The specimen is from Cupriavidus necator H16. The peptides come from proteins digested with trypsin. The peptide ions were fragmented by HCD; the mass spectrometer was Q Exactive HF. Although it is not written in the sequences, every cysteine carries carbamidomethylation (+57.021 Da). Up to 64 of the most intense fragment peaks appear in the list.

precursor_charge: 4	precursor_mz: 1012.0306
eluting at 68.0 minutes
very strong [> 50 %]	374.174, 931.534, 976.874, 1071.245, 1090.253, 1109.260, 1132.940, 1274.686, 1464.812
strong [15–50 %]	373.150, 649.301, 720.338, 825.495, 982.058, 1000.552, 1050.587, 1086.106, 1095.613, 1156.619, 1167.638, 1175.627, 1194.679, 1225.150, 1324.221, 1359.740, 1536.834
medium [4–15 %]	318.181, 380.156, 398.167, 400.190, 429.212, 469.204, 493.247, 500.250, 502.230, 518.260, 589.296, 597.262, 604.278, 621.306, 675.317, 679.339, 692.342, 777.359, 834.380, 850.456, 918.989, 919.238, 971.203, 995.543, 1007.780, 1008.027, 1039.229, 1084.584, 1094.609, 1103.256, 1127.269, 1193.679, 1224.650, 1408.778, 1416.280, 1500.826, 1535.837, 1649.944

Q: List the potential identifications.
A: MELFGAAGGPDAPLAVVDYAHTPDALAQTLAALRPVAQAR (0.99)

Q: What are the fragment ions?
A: y33^3+ (1109.260), y28^3+ (976.874), y28^2+ (1464.812), y31^3+ (1071.245), y18^2+ (931.534), y34^3+ (1132.940), b3 (374.174), y24^2+ (1274.686), y32^3+ (1090.253), y20^2+ (1050.587), y36^3+ (1175.627), y23^2+ (1225.150), y25^2+ (1324.221), y19^2+ (982.058), y22^2+ (1167.638), y29^3+ (1000.552), y21^2+ (1086.106), y26^2+ (1359.740), b6 (649.301), y16^2+ (825.495), b7 (720.338), y35^3+ (1156.619), a6 (621.306), b9 (834.380), precursor-NH3^4+ 13C (1008.027), a7 (692.342), internal LFG (318.181), b8 (777.359), y27^2+ (1416.280), precursor-NH3^4+ (1007.780)
Probably co-isolated: WGEIGADVVVESTGIFLTK (2+, m/z 1011.03): b3 (373.150), y9 (995.543), y10 (1094.609), y11 (1193.679), y15 (1535.837)